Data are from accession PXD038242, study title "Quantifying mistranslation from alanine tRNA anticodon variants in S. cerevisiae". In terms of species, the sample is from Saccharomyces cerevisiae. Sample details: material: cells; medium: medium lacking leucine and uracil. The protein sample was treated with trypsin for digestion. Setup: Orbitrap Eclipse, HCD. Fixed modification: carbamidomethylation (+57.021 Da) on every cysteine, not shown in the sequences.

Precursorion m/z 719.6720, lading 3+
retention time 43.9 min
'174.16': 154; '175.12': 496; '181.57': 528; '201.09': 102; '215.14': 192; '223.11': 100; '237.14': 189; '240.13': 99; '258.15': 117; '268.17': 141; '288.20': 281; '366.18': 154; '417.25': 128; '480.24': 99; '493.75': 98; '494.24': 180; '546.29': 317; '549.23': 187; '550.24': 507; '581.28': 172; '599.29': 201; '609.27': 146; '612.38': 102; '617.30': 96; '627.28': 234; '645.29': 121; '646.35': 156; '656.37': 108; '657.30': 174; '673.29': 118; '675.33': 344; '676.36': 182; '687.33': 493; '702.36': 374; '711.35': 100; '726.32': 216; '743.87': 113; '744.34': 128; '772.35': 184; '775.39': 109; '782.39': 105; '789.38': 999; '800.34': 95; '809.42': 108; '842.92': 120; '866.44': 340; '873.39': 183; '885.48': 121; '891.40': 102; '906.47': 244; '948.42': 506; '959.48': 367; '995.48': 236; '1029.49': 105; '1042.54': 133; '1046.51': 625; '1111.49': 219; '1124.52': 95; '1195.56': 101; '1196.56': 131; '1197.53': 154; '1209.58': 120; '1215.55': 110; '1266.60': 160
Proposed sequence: VHEQYSFGYSK(+42.01)NEEELR
Assignment confidence: 99%
Formula: C95H137N25O33; Monoisotopic mass: 2155.9811 Da; Precursor error: +6.1 ppm; Bonds covered: 15 of 16; Neutral mass: 2155.994 Da; Residues whose order the peaks leave open: V1-H2
Peaks accounted for: 175.12 is y1 | 237.14 is b2 | 240.13 is internal-SK(+42.01)-H2O | 258.15 is internal-SK(+42.01) | 288.20 is y2 | 366.18 is b3 | 417.25 is y3 | 480.24 is y7²⁺ | 494.24 is b4 | 546.29 is y4 | 657.30 is b5 | 675.33 is y5 | 726.32 is b6-H2O | 744.34 is b6 | 772.35 is y6-NH3 | 789.38 is y6 | 873.39 is b7-H2O | 891.40 is b7 | 948.42 is b8 | 959.48 is y7 | 1029.49 is y8-NH3 | 1046.51 is y8 | 1111.49 is b9 | 1209.58 is y9 | 1266.60 is y10